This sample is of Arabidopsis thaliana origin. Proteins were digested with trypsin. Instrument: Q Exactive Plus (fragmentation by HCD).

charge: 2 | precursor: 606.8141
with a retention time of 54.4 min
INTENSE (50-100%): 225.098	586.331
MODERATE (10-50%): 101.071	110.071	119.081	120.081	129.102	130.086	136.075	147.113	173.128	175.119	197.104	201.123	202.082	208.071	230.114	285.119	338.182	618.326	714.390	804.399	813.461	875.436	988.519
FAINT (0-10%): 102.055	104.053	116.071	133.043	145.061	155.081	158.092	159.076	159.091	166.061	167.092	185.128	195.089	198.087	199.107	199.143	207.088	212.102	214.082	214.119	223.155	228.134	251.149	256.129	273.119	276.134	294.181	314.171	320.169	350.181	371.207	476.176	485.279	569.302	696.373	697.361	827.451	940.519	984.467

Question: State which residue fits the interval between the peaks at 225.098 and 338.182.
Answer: The gap equals 113.084 and corresponds to leucine or isoleucine (L/I), which has a residue mass of 113.084.

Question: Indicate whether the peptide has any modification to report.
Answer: No.

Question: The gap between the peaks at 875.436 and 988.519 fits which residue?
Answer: Delta = 113.083; match: leucine or isoleucine (L/I) (residue mass 113.084).

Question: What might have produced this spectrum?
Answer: SHLAWVQTDR
Conf.: high

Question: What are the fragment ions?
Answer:
| m/z | ion |
|---|---|
| 175.119 | y1 |
| 804.399 | y6 |
| 875.436 | y7 |
| 988.519 | y8 |
| 225.098 | b2 |
| 338.182 | b3 |
| 158.092 | y1-NH3 |
| 273.119 | y2-NH3 |
| 207.088 | b2-H2O |
| 320.169 | b3-H2O |
| 197.104 | a2 |
| 371.207 | LAW internal |
| 101.071 | immonium Q |
| 110.071 | immonium H |
| 159.091 | immonium W |